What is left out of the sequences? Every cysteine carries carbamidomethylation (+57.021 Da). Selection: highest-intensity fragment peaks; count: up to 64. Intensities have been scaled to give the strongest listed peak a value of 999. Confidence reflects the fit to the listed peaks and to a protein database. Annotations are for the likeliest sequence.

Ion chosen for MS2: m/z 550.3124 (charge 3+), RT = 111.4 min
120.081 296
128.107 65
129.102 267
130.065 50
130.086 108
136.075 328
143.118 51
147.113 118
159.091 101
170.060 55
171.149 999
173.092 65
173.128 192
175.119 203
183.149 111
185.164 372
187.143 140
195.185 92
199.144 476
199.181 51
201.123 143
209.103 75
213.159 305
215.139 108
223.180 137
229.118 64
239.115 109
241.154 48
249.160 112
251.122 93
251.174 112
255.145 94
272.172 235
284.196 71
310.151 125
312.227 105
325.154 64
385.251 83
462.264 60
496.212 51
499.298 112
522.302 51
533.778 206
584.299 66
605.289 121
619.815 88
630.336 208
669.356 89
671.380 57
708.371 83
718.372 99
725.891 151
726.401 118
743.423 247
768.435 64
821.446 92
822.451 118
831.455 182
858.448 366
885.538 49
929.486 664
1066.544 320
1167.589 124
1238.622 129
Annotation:
171.149 a2+
173.092 internal AT
175.119 y1+
185.164 internal VL-CO
199.144 b2+
201.123 internal DI-CO
209.103 internal HA
213.159 internal VL
229.118 internal DI
239.115 internal TH
255.145 y2-NH3+
272.172 y2+
284.196 internal LVA
310.151 internal ATH
312.227 b3+
385.251 y3+
499.298 y4+
533.778 y9++
584.299 y10++
619.815 y11++
630.336 y5+
669.356 y12++
725.891 y13++
726.401 y6-NH3+
743.423 y6+
858.448 y7+
929.486 y8+
1066.544 y9+
1167.589 y10+
1238.622 y11+
Ranked matches:
* VVLVATHADIMNIPR - 0.99
Formula: C73H125N21O20S
Share of listed intensity explained: 63%
Bonds covered: 13 of 14
Protein match: Death-associated protein kinase 1 (Dapk1, Q80YE7)
Organism: Mus musculus

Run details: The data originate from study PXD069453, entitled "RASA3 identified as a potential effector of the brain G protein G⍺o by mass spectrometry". The sample is from Mus musculus. The study asks whether activated Gαo directly binds effector proteins in the brain. Gαo complexes were immunopurified from mouse brain lysates pretreated with GDP or GTPγS, with control IgG immunoprecipitations as negative controls, in triplicate, and analysed by LC-MS/MS to find proteins enriched with active Gαo. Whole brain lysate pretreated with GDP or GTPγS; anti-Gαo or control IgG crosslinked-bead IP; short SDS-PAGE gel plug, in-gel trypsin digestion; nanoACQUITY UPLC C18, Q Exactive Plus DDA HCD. The protease used was trypsin. Instrument: Q Exactive Plus; fragmentation: HCD.